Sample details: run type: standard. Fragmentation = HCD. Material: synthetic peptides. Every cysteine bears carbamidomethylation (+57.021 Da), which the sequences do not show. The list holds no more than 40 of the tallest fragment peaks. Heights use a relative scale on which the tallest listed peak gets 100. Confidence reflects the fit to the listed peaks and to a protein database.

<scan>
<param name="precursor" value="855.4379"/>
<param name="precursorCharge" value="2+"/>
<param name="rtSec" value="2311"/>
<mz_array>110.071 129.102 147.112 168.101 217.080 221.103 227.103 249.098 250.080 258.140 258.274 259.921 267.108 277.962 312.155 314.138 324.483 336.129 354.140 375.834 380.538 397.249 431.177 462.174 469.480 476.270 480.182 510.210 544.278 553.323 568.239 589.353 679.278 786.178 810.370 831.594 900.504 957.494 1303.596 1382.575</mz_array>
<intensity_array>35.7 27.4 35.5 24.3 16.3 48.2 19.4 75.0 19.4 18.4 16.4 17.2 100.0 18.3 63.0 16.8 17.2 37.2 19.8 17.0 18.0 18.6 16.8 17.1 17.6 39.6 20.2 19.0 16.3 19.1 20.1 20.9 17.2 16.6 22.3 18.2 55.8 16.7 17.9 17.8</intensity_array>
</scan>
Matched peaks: 147.112 = y1; 476.270 = y4; 589.353 = y5; 900.504 = y8; 267.108 = b2; 354.140 = b3; 810.370 = b8; 129.102 = y1-18; 249.098 = b2-18; 336.129 = b3-18; 480.182 = b5-18; 679.278 = b7-18; 217.080 = SE internal; 312.155 = PVD internal; 110.071 = H immonium
Best match: EHSSGAQIPVDLSELK
Confidence: fairly confident
Mods: none; Molecular formula: C73H120N20O27; Precursor mass error: -1.1 ppm; Share of listed intensity explained: 55%